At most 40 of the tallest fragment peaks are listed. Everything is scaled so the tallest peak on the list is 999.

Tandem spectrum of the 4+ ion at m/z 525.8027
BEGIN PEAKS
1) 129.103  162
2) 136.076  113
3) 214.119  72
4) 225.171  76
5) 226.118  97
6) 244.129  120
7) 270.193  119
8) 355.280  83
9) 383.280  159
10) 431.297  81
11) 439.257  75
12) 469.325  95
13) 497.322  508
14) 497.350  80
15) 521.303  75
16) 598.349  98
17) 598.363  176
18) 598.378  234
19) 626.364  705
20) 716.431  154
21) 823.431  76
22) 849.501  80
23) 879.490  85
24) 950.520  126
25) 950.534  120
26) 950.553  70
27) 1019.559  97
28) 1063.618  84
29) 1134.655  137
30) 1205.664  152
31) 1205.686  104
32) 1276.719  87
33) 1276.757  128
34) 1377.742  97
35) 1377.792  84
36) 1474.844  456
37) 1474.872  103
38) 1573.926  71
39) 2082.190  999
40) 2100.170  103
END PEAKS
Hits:
1. RIINEPTAAAIAYGLDKKVG | secure
Calculated monoisotopic mass: 2099.1739 Da
Precursor mass error: +3.7 ppm
Backbone bonds with an ion: 13 of 19
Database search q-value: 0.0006
Organism: Homo sapiens
Observed mass: 2099.182 Da
Fragment ions:
immonium Y	136.076
int(AAA)	214.119
int(DK)	244.129
b2	270.193
a3	355.280
b3	383.280
y4	431.297
a4	469.325
b4	497.322
precursor-H2O++++	521.303
b5	626.364
y7	716.431
y8	879.490
y9	950.534
b10-H2O	1019.559
y10	1063.618
y11	1134.655
y12	1205.686
y13	1276.719
y14	1377.792
y15	1474.844

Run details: The biological source of the sample is Homo sapiens. The spectra come from peptides that were not subjected to protease digestion. The measurements were made on TripleTOF 5600.